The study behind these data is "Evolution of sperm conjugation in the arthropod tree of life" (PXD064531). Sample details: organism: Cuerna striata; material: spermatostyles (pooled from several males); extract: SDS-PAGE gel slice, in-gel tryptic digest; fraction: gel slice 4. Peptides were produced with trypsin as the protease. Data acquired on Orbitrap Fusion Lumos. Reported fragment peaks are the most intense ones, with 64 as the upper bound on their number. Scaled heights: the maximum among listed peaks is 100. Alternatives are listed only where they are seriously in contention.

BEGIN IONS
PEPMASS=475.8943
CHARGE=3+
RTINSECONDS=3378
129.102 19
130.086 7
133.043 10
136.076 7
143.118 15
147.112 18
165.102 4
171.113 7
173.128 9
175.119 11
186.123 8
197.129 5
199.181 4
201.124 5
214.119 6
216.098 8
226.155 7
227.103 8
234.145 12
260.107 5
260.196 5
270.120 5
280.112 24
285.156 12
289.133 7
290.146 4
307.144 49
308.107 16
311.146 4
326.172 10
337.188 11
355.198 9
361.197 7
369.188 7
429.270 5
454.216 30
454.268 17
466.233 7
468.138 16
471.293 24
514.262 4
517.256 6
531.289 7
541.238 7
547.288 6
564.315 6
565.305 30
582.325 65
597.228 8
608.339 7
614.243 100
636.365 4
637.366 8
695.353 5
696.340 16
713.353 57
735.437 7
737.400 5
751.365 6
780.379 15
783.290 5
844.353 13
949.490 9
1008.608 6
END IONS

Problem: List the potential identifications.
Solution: KPEVQMVC[Carbamidomethyl]FC[Carbamidomethyl]K
Assignment confidence: almost certain

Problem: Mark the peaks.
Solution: y4+ (614.243), b5+ (582.325), y2+ (307.144), y3+ (454.216), int C[Carbamidomethyl]F-CO (280.112), y1-H2O+ (129.102), y1+ (147.112), b4+ (454.268), int C[Carbamidomethyl]FC[Carbamidomethyl] (468.138), int C[Carbamidomethyl]F (308.107), b6-NH3+ (696.340), y6+ (844.353), b3-H2O+ (337.188), int PEV (326.172), imm. C(cam) (133.043), b3+ (355.198), int PE (227.103), b2+ (226.155), y2-H2O+ (289.133), y1-NH3+ (130.086), b5-H2O+ (564.315), int QM (260.107), b6-H2O+ (695.353)

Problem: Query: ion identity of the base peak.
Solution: m/z 614.243 = y4+; the last 4 residues (CFCK), charge 1+.